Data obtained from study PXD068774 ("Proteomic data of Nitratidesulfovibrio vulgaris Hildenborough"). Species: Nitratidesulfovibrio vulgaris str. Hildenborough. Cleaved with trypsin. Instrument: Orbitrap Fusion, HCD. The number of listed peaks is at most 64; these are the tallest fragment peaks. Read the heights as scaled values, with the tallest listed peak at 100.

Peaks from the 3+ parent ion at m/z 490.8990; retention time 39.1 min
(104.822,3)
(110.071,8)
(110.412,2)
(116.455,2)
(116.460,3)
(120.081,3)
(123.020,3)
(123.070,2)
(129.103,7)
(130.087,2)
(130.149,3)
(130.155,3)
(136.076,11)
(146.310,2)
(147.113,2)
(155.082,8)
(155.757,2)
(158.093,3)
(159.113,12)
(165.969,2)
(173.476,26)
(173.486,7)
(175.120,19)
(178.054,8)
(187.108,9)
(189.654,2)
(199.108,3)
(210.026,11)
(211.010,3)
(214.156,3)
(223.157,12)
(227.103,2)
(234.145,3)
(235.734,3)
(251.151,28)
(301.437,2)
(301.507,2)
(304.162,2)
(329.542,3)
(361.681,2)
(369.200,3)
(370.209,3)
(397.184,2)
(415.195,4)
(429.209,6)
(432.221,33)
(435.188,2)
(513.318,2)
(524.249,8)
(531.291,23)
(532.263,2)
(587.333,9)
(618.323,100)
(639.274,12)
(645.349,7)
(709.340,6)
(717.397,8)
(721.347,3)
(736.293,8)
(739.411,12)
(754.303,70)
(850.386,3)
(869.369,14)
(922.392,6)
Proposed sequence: HLGSEDDVSVQER
P(correct): 0.99
Error: +0.4 ppm; Intensity explained: 63%; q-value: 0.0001; Measured neutral mass: 1469.675 Da; Residues whose order the peaks leave open: H1-L2, G3-E5
Matched peaks:
618.323	y5
754.303	b7
432.221	y3
251.151	b2
531.291	y4
175.120	y1
223.157	a2
639.274	b6
159.113	internal-VS-CO
187.108	internal-VS
524.249	b5
717.397	y6
736.293	b7-H2O
110.071	imm(H)
922.392	b9-H2O
415.195	y3-NH3
158.093	y1-NH3
304.162	y2